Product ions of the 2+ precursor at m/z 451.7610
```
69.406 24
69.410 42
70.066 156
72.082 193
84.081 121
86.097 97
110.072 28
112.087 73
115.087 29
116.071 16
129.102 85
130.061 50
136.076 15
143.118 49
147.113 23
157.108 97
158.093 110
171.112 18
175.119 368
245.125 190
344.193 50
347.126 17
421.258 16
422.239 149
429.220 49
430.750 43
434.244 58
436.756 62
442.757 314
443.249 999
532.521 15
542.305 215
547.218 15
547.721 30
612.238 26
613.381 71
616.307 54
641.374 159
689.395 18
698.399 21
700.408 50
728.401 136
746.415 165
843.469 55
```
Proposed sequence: RGGSAIVSR, probability 99%
Mods: none; Formula: C36H67N15O12; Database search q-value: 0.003; Order taken from the database: G3-A5
Assignments: 175.119 y1, 689.395 y7, 746.415 y8, 429.220 b5, 542.305 b6, 641.374 b7, 728.401 b8, 157.108 y1-H2O, 158.093 y1-NH3, 245.125 y2-NH3, 344.193 y3-NH3, 613.381 a7, 700.408 a8, 442.757 precursor-H2O 2+, 443.249 precursor-NH3 2+, 72.082 V immonium, 86.097 L/I immonium, 112.087 R-NH3 immonium

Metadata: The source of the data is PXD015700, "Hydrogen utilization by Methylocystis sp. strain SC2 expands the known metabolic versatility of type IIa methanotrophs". The biological material was derived from Methylocystis hydrogenophila. Sample details: strain: SC2; material: cells. Enzyme used for proteolysis: trypsin. Data were collected on Q Exactive.